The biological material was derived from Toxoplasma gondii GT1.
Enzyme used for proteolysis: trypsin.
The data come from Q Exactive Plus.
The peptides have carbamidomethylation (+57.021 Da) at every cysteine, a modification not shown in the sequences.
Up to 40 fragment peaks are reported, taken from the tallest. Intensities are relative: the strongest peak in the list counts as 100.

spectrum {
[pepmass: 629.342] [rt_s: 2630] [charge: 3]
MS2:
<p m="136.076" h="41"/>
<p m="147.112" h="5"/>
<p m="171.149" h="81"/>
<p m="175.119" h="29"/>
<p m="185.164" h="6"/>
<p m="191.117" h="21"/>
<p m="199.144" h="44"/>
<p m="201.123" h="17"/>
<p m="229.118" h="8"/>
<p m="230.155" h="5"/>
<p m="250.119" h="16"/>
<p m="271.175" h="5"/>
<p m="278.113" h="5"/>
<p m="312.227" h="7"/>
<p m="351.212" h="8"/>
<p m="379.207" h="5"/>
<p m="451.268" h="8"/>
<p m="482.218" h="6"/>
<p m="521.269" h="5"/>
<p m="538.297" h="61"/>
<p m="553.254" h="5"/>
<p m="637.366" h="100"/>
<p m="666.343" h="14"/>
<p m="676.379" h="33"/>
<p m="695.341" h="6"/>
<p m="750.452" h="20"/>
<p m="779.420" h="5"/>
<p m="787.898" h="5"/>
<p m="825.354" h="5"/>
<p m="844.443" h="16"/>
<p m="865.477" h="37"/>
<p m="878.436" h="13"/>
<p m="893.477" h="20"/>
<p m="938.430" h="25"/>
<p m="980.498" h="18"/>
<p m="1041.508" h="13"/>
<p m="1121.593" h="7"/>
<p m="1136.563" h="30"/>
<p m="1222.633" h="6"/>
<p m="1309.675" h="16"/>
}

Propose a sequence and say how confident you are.
VVLAGHSTGAQDIVSYLR (confidence 99%)

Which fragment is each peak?
  175.119 y1 +R
  451.268 y3 +YL
  538.297 y4 +S
  637.366 y5 +V
  750.452 y6 +I
  865.477 y7 +D
  1121.593 y10 +GAQ
  1222.633 y11 +T
  1309.675 y12 +S
  787.898 y15^2+ +AGH
  844.443 y16^2+ +L
  199.144 b2 +VV
  312.227 b3 +L
  893.477 b10
  1136.563 b12 +QD
  271.175 y2-17
  521.269 y4-17
  666.343 b14-17^2+
  171.149 a2
  201.123 internal DI-28
  229.118 internal DI
  379.207 internal LAGH
  136.076 imm. Y

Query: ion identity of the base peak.
m/z: 637.366 | Ion: y5 | Description: the last 5 residues (VSYLR), charge 1+

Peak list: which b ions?
b2, b3, b10 and b12.

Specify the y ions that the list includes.
y1, y3, y4, y5, y6, y7, y10, y11, y12, y15 and y16.